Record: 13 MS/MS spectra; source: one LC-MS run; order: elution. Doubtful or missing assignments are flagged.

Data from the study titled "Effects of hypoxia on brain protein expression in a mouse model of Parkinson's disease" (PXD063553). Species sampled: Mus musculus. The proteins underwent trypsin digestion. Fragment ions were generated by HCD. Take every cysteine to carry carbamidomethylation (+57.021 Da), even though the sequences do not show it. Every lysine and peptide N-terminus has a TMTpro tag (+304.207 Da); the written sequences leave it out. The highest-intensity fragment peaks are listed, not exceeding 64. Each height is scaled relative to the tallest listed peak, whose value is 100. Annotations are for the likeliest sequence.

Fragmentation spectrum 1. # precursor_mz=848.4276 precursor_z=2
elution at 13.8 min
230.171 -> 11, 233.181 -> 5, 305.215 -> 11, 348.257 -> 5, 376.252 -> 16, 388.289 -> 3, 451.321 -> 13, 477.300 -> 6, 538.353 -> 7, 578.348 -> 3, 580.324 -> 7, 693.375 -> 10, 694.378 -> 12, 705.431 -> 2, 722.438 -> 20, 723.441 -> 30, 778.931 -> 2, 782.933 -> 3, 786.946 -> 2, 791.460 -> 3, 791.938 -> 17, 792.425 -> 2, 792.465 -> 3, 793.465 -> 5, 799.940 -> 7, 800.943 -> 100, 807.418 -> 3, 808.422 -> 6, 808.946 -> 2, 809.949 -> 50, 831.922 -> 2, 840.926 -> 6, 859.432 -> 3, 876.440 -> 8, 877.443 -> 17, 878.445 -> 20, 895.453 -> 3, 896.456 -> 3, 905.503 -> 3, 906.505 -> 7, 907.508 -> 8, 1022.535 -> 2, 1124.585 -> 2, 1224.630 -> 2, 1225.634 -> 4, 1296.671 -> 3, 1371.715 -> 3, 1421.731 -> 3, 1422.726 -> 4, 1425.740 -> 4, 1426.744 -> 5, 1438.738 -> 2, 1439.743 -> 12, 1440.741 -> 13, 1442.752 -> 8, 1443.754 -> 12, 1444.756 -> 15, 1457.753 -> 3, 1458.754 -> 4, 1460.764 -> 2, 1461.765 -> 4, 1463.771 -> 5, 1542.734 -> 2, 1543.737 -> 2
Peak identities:
722.438 y4
376.252 b1
451.321 y1
305.215 intact tag
693.375 b4
876.440 b6-98
538.353 y2
477.300 b2
348.257 a1
905.503 y6-98
807.418 b5
578.348 b3
791.460 y5-98
Proposed peptide: ATTDNS(+79.97)PSSK
Posterior probability: 0.99
Mods: phosphorylation on S6 | Share of listed intensity explained: 19% | Bonds covered: 8 of 9 | Protein match: Neuromodulin (Gap43, P06837) | Taxon: Mus musculus | Residues the ladder does not order: P7-S8

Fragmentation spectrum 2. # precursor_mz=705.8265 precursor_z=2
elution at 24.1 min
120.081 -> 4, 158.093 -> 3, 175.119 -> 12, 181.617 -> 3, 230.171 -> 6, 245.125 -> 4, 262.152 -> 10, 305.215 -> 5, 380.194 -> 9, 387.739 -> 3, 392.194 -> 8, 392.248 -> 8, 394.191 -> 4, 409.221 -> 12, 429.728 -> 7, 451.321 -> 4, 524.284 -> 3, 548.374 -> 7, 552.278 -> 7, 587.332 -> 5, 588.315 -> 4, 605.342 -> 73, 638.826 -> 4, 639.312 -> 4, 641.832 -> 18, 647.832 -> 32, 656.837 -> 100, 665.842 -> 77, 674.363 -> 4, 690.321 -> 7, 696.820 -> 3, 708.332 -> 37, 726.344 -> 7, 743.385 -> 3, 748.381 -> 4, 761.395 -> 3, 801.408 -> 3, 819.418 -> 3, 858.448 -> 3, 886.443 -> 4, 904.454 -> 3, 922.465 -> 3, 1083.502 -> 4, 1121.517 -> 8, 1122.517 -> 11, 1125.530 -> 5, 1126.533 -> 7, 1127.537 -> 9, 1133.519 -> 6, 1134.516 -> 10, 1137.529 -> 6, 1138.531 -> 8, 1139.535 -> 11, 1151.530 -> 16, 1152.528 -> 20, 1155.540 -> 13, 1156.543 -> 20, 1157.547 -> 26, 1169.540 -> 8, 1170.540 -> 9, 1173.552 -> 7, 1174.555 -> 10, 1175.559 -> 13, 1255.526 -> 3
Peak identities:
656.837 precursor-98(2+)
605.342 y5
708.332 b4-98
175.119 y1
409.221 y3
262.152 y2
392.194 y3-17
392.248 b1
552.278 b2
587.332 y5-18
305.215 intact tag
245.125 y2-17
639.312 b3
588.315 y5-17
674.363 y6-98
120.081 immonium F
158.093 y1-17
761.395 y7-98
696.820 precursor-18(2+)
904.454 b6-98
524.284 a2
Proposed peptide: SCSS(+79.97)PVFSR
Posterior probability: 0.99
Mods: phosphorylation on S4 | Share of listed intensity explained: 42% | Bonds covered: 7 of 8 | Protein match: Copine-6 (Cpne6, Q9Z140) | Taxon: Mus musculus | Residues the ladder does not order: P5-V6

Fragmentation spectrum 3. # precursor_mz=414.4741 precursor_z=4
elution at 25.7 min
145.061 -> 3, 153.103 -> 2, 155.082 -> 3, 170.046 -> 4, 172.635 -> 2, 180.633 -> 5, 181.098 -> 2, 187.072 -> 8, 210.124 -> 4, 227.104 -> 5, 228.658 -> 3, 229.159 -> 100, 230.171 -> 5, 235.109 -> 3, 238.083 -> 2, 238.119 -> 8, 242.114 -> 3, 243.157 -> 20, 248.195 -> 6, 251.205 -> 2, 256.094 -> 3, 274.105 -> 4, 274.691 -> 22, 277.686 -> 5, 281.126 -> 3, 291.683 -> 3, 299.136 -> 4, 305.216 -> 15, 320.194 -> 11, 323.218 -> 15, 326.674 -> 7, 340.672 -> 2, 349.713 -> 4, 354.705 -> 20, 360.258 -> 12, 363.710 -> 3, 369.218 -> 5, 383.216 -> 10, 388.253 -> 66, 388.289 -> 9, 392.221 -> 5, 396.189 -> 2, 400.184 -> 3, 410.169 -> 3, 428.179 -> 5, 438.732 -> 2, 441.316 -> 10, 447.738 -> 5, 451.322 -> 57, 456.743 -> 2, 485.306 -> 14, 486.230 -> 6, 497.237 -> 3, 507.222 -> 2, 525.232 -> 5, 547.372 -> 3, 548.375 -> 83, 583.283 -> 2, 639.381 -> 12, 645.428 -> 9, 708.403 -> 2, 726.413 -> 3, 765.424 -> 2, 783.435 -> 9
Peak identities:
548.375 y2
451.322 y1
274.691 y2(2+)
305.216 intact tag
323.218 y3(2+)
485.306 b2-98
639.381 b4-98
783.435 b6-98
645.428 y3
486.230 b1
525.232 internal PPGSGE
428.179 internal PGSGE
274.105 internal SGE
299.136 internal PGSG
726.413 b5-98
242.114 internal PGS
256.094 internal SGE-18
396.189 internal PPGSG
583.283 b2
Proposed peptide: T(+79.97)PPGSGEPPK
Posterior probability: 0.99
Mods: phosphorylation on T1 | Share of listed intensity explained: 41% | Bonds covered: 5 of 9 | Protein match: Microtubule-associated protein tau (Mapt, P10637) | Taxon: Mus musculus | Residues the ladder does not order: P3-E7

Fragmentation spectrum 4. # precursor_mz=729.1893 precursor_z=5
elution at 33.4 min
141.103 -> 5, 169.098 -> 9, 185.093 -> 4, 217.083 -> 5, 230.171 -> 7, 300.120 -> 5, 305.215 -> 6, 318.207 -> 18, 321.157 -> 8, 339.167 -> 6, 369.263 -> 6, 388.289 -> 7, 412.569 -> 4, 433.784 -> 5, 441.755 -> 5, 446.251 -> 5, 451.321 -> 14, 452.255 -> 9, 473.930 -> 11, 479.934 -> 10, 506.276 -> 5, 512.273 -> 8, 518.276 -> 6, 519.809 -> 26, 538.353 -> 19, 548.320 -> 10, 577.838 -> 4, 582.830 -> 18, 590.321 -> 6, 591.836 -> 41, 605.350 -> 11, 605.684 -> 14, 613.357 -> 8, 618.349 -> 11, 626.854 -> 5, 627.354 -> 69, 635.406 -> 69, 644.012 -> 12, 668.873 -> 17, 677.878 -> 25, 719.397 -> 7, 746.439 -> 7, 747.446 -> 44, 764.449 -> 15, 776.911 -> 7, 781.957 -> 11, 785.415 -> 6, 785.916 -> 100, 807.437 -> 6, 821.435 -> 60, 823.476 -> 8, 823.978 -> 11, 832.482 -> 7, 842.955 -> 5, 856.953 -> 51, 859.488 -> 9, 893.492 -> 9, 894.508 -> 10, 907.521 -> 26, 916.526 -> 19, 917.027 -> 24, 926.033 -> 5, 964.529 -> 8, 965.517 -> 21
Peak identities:
785.916 b10(2+)
627.354 b7(2+)
635.406 y3
821.435 b11(2+)
856.953 b12(2+)
747.446 y8(2+)
591.836 b6(2+)
519.809 b4(2+)
677.878 b8(2+)
917.027 y12-98(2+) iso1
965.517 y12(2+)
916.526 y12-98(2+)
538.353 y2
582.830 b6-18(2+)
318.207 y3(2+)
668.873 b8-18(2+)
764.449 y4
451.321 y1
644.012 y12(3+)
618.349 b7-18(2+)
781.957 y9-98(2+)
548.320 b5(2+)
893.492 y5
169.098 internal AP
859.488 internal PKAEE
964.529 y6
776.911 b10-18(2+)
832.482 y10-98(2+)
746.439 y4-18
719.397 b9-18(2+)
305.215 intact tag
369.263 b1(2+)
141.103 internal AP-28
217.083 internal TD
433.784 b2(2+)
185.093 internal PS
Proposed peptide: KEGDGSATTDAAPATS(+79.97)PKAEEPSK
Posterior probability: 0.98
Mods: phosphorylation on S16 | Share of listed intensity explained: 78% | Bonds covered: 17 of 23 | Protein match: Neuromodulin (Gap43, P06837) | Taxon: Mus musculus | Residues the ladder does not order: G3-D4, T9-D10, P13-S16, P17-K18

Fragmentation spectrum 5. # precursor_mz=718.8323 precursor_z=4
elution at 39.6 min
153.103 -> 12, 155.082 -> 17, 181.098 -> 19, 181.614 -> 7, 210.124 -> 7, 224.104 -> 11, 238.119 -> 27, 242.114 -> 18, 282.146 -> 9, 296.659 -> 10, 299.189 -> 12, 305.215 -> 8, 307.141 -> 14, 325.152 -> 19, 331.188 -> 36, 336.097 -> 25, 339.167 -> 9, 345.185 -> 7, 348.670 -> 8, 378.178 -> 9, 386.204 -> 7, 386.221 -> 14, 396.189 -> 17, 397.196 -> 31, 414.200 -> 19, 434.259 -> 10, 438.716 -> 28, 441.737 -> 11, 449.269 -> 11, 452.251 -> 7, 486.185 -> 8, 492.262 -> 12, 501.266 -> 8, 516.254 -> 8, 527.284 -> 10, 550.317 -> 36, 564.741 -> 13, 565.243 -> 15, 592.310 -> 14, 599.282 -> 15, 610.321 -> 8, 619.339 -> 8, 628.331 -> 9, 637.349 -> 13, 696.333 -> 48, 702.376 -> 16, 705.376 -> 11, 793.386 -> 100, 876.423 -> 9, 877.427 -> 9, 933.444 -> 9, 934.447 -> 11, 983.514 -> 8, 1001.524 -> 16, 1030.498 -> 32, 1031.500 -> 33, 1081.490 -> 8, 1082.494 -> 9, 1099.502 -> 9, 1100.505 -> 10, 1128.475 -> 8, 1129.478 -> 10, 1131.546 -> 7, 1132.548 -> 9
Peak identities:
793.386 y7
696.333 y6
550.317 b3
1031.500 y10-98 iso1
1030.498 y10-98
397.196 y7(2+)
438.716 y8-98(2+)
336.097 internal PGT(+79.97)
414.200 internal PGSTA
242.114 internal PGS
599.282 y5
565.243 y10(2+) iso1
637.349 b4
564.741 y10(2+)
449.269 b2
224.104 internal PGS-18
934.447 y9-98 iso1
1100.505 b8-18 iso1
1129.478 y10 iso1
527.284 internal PGSTAI
877.427 y8-98 iso1
933.444 y9-98
1132.548 y11-98 iso1
876.423 y8-98
1099.502 b8-18
282.146 internal PPS
1128.475 y10
305.215 intact tag
619.339 b4-18
348.670 y6(2+)
1131.546 y11-98
Proposed peptide: SGTST(+79.97)PTTPGSTAITPGT(+79.97)PPSYSSR
Posterior probability: 0.75
Alternatives: SGTSTPTT(+79.97)PGSTAITPGT(+79.97)PPSYSSR (0.10)
Protein match: Microtubule-associated protein 2 (Map2, P20357) | Taxon: Mus musculus

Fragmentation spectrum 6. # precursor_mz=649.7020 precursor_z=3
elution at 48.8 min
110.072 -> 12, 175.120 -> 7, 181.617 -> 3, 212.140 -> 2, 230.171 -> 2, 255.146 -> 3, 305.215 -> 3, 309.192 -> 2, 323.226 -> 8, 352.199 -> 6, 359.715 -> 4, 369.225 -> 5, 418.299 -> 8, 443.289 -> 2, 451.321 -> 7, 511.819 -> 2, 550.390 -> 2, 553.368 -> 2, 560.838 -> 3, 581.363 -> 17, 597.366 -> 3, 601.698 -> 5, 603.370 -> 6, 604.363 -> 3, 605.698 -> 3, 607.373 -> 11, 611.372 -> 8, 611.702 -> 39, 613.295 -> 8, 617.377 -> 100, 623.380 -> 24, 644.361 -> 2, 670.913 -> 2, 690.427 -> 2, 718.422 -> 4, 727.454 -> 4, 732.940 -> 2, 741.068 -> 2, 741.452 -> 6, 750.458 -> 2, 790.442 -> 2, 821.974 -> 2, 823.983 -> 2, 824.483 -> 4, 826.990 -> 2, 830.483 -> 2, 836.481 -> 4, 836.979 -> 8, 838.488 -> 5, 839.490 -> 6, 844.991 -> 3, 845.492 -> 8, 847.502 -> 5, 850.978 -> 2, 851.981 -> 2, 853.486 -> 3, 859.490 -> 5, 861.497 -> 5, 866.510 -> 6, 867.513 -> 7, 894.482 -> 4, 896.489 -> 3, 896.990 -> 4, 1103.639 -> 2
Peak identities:
617.377 b3-98
175.120 y1
352.199 y3-17
866.510 y8
369.225 y3
305.215 intact tag
255.146 y2-17
511.819 y9(2+)
309.192 b3-98(2+)
Proposed peptide: RSS(+79.97)LPRPSSILPPR
Posterior probability: 0.60
Alternatives: RS(+79.97)SLPRPSSILPPR (0.30)
Protein match: Microtubule-associated protein 2 (Map2, P20357) | Taxon: Mus musculus

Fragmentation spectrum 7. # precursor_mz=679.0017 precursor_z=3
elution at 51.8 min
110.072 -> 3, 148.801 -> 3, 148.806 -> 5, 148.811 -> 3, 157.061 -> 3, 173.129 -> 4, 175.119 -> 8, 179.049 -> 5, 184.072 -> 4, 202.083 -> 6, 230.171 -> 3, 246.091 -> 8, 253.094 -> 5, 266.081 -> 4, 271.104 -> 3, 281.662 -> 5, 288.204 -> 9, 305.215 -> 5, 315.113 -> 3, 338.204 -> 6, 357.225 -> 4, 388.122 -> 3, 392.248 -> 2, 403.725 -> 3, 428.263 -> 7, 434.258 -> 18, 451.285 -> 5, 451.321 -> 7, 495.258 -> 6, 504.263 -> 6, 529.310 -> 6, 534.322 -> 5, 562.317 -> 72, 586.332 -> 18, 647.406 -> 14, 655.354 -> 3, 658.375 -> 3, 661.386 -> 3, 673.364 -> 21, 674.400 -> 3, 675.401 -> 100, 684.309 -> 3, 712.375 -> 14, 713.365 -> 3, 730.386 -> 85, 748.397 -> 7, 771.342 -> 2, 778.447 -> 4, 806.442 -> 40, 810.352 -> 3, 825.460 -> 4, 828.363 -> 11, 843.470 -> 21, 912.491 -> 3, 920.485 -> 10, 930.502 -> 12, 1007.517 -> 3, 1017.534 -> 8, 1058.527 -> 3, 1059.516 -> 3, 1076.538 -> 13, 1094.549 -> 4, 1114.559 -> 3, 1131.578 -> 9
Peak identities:
675.401 b3
730.386 y8-98
562.317 b2
806.442 b4
673.364 y7-98
843.470 y9-98
586.332 y6-98
434.258 b1
647.406 a3
1076.538 b7-18
930.502 y10-98
828.363 y8
920.485 b5
1131.578 y12-98
288.204 y2
1017.534 y11-98
175.119 y1
246.091 internal MN
428.263 y4-98
529.310 y5-98
202.083 internal NS
305.215 intact tag
534.322 a2
778.447 a4
184.072 internal NS-18
357.225 y3-98
1094.549 b7
684.309 y6
1007.517 b6
658.375 b3-17
810.352 y8-18
771.342 y7
Proposed peptide: EQLMNSSLGSGTAS(+79.97)LR
Posterior probability: 0.98
Mods: phosphorylation on S14 | Share of listed intensity explained: 80% | Bonds covered: 12 of 15 | Protein match: Disks large homolog 4 (Dlg4, Q62108) | Taxon: Mus musculus | Residues the ladder does not order: G11-S14

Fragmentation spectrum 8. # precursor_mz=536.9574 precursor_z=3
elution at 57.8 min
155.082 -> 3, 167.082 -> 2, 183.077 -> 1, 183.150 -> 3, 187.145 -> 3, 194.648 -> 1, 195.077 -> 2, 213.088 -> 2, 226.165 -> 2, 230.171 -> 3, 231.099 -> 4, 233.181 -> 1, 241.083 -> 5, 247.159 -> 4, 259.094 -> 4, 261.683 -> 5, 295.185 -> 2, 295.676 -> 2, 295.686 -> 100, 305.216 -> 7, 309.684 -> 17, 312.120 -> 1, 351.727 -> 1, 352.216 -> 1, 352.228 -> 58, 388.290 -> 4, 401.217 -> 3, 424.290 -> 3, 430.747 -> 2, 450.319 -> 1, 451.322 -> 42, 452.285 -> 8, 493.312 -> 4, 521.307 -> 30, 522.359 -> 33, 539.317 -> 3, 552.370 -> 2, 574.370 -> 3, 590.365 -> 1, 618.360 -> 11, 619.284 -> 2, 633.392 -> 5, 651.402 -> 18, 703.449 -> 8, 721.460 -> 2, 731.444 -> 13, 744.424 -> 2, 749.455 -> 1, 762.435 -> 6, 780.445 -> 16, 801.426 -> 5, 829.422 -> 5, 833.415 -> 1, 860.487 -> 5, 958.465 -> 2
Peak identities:
451.322 y1
522.359 y2
521.307 b2-98
651.402 y3
780.445 y4
731.444 b4-98
618.360 b3-98
452.285 b1
305.216 intact tag
762.435 y4-18
241.083 internal EE-18
829.422 b4
801.426 a4
261.683 y2(2+)
860.487 b5-98
633.392 y3-18
259.094 internal EE
231.099 internal EE-28
424.290 a1
226.165 y1(2+)
619.284 b2
958.465 b5
Proposed peptide: FS(+79.97)PIEEAK
Posterior probability: 0.99
Mods: phosphorylation on S2 | Share of listed intensity explained: 48% | Bonds covered: 6 of 7 | Protein match: Protein bassoon (Bsn, O88737) | Taxon: Mus musculus | Residues the ladder does not order: P3-I4

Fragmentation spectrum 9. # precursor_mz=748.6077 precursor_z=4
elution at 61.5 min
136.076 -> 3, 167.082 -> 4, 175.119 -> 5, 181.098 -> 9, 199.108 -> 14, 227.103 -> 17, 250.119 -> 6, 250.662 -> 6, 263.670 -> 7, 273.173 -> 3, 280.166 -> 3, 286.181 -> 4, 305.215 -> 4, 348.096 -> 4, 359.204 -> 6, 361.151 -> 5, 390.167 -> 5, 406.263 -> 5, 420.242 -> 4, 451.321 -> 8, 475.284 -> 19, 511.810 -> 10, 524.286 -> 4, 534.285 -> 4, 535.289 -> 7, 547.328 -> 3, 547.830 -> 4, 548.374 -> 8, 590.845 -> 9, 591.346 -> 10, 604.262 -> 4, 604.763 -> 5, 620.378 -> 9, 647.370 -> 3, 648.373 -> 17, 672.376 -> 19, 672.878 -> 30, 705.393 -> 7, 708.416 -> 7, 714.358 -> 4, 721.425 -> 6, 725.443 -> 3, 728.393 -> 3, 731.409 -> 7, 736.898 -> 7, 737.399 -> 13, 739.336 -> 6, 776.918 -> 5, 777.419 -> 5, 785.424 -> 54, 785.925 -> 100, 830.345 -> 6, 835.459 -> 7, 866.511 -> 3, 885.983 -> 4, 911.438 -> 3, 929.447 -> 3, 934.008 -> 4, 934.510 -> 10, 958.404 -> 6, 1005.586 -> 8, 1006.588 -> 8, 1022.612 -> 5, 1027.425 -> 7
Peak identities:
785.925 y14(2+) iso1
785.424 y14(2+)
672.878 y12(2+) iso1
672.376 y12(2+)
475.284 b2-98
591.346 y11(2+) iso1
511.810 y9(2+)
590.845 y11(2+)
1006.588 y9-17 iso1
1005.586 y9-17
1027.425 b6-98
736.898 y13(2+)
708.416 y6-17
830.345 b4
359.204 y3
958.404 b5
777.419 y14-17(2+) iso1
776.918 y14-17(2+)
1022.612 y9
175.119 y1
390.167 internal PEY
406.263 b1
547.830 y10(2+) iso1
934.008 y17(2+)
305.215 intact tag
547.328 y10(2+)
136.076 immonium Y
725.443 y6
Proposed peptide: TS(+79.97)PCQS(+79.97)PTVPEYSAPSLPIRPSR
Posterior probability: 0.98
Mods: phosphorylation on S2 and phosphorylation on S6 | Share of listed intensity explained: 61% | Bonds covered: 13 of 22 | Protein match: Synaptojanin-1 (Synj1, Q8CHC4) | Taxon: Mus musculus | Residues the ladder does not order: S2-C4, P7-V9, P15-L17, P18-R20, P21-S22

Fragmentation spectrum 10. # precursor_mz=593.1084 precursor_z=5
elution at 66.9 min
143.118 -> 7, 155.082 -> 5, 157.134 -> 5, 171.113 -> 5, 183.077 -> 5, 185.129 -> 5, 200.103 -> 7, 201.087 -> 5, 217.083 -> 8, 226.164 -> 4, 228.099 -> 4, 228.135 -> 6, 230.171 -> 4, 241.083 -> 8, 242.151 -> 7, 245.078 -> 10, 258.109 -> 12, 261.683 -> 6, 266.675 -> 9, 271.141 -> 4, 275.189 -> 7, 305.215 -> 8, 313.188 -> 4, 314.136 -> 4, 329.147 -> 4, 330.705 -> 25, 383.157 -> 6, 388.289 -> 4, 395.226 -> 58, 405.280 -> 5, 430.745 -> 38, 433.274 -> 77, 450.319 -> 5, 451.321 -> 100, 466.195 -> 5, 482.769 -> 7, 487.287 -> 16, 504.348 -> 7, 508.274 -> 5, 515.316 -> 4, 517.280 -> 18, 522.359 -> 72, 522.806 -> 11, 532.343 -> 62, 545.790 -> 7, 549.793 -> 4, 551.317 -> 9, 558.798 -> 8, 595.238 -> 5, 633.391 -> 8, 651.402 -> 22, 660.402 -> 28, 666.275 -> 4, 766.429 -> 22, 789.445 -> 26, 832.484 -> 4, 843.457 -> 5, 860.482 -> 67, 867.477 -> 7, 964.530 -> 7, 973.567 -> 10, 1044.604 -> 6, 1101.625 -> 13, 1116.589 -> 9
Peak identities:
451.321 y1
433.274 b1
522.359 y2
860.482 b5
532.343 b2
660.402 b3
789.445 b4
766.429 y4
651.402 y3
517.280 y7-98(2+)
1101.625 b8
258.109 internal QE
973.567 b6
245.078 internal DE
633.391 y3-18
305.215 intact tag
217.083 internal TD
242.151 internal IAG
964.530 y6
200.103 internal AQ
867.477 y5
482.769 y6(2+)
143.118 internal GI-28
504.348 a2
228.135 internal VQ
1044.604 b7
261.683 y2(2+)
171.113 internal GI
843.457 b5-17
157.134 internal AI-28
183.077 internal EA-18
201.087 internal EA
185.129 internal AI
405.280 a1
271.141 internal AAQ
329.147 internal QEA
314.136 internal PTD
515.316 b2-17
226.164 y1(2+)
832.484 a5
313.188 internal AIAG
Proposed peptide: QVQEAIAGISSAAQATS(+79.97)PTDEAK
Posterior probability: 0.90
Mods: phosphorylation on S17 | Share of listed intensity explained: 73% | Bonds covered: 14 of 22 | Protein match: Catenin alpha-2 (Ctnna2, Q61301) | Taxon: Mus musculus | Residues the ladder does not order: I9-S17

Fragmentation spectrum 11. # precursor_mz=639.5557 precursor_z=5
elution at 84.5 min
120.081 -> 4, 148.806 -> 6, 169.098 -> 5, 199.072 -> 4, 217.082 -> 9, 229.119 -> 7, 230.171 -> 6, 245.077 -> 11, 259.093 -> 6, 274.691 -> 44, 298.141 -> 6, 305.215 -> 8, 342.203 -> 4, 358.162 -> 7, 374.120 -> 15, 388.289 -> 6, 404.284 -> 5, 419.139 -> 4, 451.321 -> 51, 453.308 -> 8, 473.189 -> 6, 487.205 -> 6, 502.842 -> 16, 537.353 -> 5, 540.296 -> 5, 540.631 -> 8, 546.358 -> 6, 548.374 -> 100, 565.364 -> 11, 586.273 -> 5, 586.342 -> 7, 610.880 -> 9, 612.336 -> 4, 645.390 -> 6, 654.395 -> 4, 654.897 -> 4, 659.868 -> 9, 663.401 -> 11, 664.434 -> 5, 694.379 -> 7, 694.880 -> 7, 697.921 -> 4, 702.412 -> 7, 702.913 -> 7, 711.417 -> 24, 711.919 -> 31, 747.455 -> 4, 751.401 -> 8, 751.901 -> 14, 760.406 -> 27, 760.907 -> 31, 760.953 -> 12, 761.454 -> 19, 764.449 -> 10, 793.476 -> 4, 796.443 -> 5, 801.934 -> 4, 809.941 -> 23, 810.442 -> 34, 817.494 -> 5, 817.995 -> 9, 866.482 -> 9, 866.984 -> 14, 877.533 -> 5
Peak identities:
548.374 y2
451.321 y1
274.691 y2(2+)
810.442 b9(2+) iso1
711.919 b8-98(2+) iso1
760.907 b8(2+) iso1
760.406 b8(2+)
711.417 b8-98(2+)
809.941 b9(2+)
761.454 b9-98(2+) iso1
502.842 b4-98(2+)
374.120 internal DEE
751.901 b8-18(2+) iso1
866.984 b10(2+) iso1
760.953 b9-98(2+)
245.077 internal DE
663.401 y3
764.449 y4
217.082 internal SE
610.880 b6-98(2+)
817.995 b10-98(2+) iso1
866.482 b10(2+)
659.868 b6(2+)
453.308 b3-98(2+)
751.401 b8-18(2+)
305.215 intact tag
229.119 internal LD
586.342 b5-18(2+)
358.162 internal LDE
694.880 b7-18(2+) iso1
694.379 b7-18(2+)
487.205 internal LDEE
259.093 internal EE
546.358 b5-98(2+)
473.189 internal DEEV
645.390 y3-18
877.533 y5
817.494 b10-98(2+)
654.897 b7-98(2+) iso1
199.072 internal SE-18
342.203 internal LLD
654.395 b7-98(2+)
Proposed peptide: KVS(+79.97)VSESNVLLDEEVLTDPK
Posterior probability: 0.98
Mods: phosphorylation on S3 | Share of listed intensity explained: 84% | Bonds covered: 9 of 19 | Protein match: Neurofibromin (Nf1, Q04690) | Taxon: Mus musculus | Residues the ladder does not order: K1-E6, S7-N8, L11-V15

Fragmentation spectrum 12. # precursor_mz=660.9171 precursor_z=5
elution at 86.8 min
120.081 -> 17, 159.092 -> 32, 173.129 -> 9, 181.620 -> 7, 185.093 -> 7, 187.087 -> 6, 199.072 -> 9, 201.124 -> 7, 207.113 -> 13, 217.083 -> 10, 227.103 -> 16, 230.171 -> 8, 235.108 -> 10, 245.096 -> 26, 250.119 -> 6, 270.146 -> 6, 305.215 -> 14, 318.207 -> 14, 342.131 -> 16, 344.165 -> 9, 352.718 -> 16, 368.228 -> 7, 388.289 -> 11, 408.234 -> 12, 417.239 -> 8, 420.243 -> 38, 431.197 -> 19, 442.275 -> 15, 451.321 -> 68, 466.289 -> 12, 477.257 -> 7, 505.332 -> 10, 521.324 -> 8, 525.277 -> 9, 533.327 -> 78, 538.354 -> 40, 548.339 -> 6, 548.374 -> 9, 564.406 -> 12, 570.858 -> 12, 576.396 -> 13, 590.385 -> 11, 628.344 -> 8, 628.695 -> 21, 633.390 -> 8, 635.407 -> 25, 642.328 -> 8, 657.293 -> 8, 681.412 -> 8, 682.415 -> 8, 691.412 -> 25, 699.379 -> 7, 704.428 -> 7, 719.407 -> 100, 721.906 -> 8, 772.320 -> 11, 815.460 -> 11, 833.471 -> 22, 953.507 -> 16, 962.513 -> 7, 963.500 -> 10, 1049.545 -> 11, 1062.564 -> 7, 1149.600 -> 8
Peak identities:
719.407 b3
533.327 b2
451.321 y1
538.354 y2
420.243 b1
159.092 immonium W
245.096 internal PM(+15.99)
635.407 y3
691.412 a3
833.471 y5-98
431.197 internal PM(+15.99)VS
120.081 immonium F
342.131 internal PED
352.718 y4-98(2+)
227.103 internal PE
318.207 y3(2+)
305.215 intact tag
207.113 internal SF-28
1049.545 y7-98
217.083 internal DT
505.332 a2
963.500 b5
235.108 internal SF
344.165 internal PM(+15.99)V
199.072 internal DT-18
173.129 internal SL-28
525.277 y7-98(2+)
1149.600 b7
521.324 y2-17
417.239 y5-98(2+)
642.328 y9-98(2+)
657.293 internal PM(+15.99)VSPE
962.513 y6-98
704.428 y4-98
1062.564 b6
201.124 internal SL
185.093 internal SP
Proposed peptide: DLWPM(+15.99)VSPEDTQSLSFSEES(+79.97)PSK
Posterior probability: 0.99
Mods: oxidation on M5 and phosphorylation on S20 | Share of listed intensity explained: 74% | Bonds covered: 9 of 22 | Protein match: Microtubule-associated protein 1A (Map1a, Q9QYR6) | Taxon: Mus musculus | Residues the ladder does not order: P4-M5, P8-S20

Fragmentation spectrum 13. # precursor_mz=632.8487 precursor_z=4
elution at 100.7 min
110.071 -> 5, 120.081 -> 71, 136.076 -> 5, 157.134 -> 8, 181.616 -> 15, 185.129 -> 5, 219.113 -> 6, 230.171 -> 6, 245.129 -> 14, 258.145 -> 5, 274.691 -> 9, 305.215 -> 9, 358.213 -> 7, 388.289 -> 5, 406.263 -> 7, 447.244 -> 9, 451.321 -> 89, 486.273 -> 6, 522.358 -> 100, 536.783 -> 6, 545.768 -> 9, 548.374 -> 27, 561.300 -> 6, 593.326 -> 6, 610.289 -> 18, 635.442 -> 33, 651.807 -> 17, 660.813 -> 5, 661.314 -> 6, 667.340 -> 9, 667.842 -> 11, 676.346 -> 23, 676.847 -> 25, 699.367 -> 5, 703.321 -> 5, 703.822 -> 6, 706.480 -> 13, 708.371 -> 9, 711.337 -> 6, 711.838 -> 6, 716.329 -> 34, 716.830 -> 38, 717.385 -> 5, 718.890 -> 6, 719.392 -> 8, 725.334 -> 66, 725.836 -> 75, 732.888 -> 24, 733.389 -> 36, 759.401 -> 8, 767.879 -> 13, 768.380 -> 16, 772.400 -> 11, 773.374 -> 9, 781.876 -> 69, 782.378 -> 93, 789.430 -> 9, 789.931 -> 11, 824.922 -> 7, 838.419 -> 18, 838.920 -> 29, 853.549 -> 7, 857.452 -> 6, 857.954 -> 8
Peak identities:
522.358 y2
782.378 b10(2+) iso1
451.321 y1
725.836 b9(2+) iso1
120.081 immonium F
781.876 b10(2+)
725.334 b9(2+)
716.830 b9-18(2+) iso1
733.389 b10-98(2+) iso1
716.329 b9-18(2+)
635.442 y3
838.920 b11(2+) iso1
676.847 b9-98(2+) iso1
732.888 b10-98(2+)
676.346 b9-98(2+)
610.289 b7(2+)
838.419 b11(2+)
651.807 b8-18(2+)
706.480 y4
789.931 b11-98(2+) iso1
447.244 b5-98(2+)
305.215 intact tag
789.430 b11-98(2+)
545.768 b6(2+)
157.134 internal AL-28
853.549 y5
661.314 b8(2+) iso1
219.113 internal FA
561.300 b7-98(2+)
660.813 b8(2+)
185.129 internal AL
136.076 immonium Y
Proposed peptide: ARES(+79.97)YVETELIFALAK
Posterior probability: 0.99
Mods: phosphorylation on S4 | Share of listed intensity explained: 78% | Bonds covered: 10 of 15 | Residues the ladder does not order: A1-V6